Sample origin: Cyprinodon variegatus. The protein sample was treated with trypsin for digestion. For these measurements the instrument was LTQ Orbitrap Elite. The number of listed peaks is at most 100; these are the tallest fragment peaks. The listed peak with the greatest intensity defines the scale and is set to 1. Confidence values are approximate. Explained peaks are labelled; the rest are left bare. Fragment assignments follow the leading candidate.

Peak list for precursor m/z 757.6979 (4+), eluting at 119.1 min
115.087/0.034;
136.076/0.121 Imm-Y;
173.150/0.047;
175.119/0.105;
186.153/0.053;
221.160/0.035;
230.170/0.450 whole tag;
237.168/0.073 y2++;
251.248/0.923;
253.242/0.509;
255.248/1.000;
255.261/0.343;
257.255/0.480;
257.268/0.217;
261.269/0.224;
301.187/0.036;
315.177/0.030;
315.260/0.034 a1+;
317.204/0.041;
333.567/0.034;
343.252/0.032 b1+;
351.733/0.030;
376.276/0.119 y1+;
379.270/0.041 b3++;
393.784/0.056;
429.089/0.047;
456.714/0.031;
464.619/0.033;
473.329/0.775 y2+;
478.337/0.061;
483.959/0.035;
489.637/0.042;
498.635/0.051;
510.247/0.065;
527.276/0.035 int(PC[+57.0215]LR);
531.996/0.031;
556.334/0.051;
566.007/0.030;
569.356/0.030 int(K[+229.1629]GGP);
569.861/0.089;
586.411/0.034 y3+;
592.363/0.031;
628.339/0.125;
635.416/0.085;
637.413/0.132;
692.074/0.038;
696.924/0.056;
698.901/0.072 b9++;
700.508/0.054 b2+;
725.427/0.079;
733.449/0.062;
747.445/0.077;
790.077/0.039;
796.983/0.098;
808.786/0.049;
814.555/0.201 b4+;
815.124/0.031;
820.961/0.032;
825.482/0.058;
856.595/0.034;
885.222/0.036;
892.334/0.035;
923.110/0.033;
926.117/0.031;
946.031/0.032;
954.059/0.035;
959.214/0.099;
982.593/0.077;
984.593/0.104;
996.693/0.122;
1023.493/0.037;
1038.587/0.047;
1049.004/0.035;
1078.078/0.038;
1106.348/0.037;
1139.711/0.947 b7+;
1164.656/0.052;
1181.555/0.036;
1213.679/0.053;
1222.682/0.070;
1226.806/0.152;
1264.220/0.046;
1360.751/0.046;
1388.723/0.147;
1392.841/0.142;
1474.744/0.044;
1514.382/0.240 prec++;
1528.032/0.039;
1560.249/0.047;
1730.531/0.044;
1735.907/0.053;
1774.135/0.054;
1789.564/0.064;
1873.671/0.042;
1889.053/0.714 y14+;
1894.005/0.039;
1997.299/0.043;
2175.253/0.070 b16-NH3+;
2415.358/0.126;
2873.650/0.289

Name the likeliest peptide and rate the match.
[+229.1629]-LK[+229.1629]GGPLDPC[+57.0215]LRPQVTTYSIPK[+229.1629] (confidence 0.99)

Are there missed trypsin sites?
The enzyme failed to cut after K2, giving a count of 1.

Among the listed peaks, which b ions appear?
b1, b2, b3, b4, b7 and b9.

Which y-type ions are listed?
y1, y2, y3 and y14.

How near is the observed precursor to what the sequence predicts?
Referenced to the computed m/z of 757.6963, the error is +2.2 ppm.